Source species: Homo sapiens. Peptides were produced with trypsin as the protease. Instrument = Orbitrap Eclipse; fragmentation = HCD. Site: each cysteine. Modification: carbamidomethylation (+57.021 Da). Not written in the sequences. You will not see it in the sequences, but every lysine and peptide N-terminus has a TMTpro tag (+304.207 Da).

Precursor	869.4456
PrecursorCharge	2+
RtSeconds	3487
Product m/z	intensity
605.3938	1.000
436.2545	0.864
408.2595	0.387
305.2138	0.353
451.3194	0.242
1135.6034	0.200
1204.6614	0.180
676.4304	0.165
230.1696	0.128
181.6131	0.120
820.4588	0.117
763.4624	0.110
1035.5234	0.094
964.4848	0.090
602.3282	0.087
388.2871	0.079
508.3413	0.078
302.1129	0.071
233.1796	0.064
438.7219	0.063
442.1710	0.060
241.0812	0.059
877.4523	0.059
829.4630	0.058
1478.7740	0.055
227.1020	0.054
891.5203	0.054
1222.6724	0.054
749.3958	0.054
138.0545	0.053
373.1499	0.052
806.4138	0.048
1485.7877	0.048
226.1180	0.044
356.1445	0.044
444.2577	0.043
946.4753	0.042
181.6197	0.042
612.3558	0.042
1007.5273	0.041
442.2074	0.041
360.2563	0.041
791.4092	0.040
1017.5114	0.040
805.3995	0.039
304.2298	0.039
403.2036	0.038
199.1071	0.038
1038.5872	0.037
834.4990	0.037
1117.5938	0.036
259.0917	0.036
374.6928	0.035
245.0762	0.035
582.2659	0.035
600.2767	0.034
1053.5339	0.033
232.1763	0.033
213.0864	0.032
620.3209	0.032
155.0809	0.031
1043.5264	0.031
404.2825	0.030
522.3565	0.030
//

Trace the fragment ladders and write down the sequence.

Precursor at m/z 869.4456 and 2+, hence neutral mass 1736.877 Da.

Series: y; read from: C-terminus; start: water plus a proton (19.018):
y1 451.3194: +432.3016 = K(+304.21)
y2 508.3413: +57.0219 = G
y3 605.3938: +97.0525 = P
y4 676.4304: +71.0366 = A
y5 763.4624: +87.0320 = S
y6 834.4990: +71.0366 = A
y7 891.5203: +57.0213 = G
y8 1038.5872: +147.0669 = F
From the final y ion to the whole peptide (MH+): 699.30 = an unassigned stretch

What the steps support is [699.30]FGASAPGK; they leave the rest open.

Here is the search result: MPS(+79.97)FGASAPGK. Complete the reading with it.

(+304.21)-MPS(+79.97) weighs 699.299, for the gap of 699.30.
Its calculated mass is 1736.882 Da, and the precursor gives 1736.877.

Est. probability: 0.99
Peak identities:
451.3194	y1
508.3413	y2
605.3938	y3
676.4304	y4
763.4624	y5
834.4990	y6
891.5203	y7
1038.5872	y8
436.2545	b1
1204.6614	y10-H3PO4
602.3282	b3-H3PO4
749.3958	b4-H3PO4
806.4138	b5-H3PO4
877.4523	b6-H3PO4
964.4848	b7-H3PO4
1035.5234	b8-H3PO4
408.2595	a1
820.4588	precursor-H3PO4++
155.0809	int. PG
226.1180	int. APG
305.2138	intact tag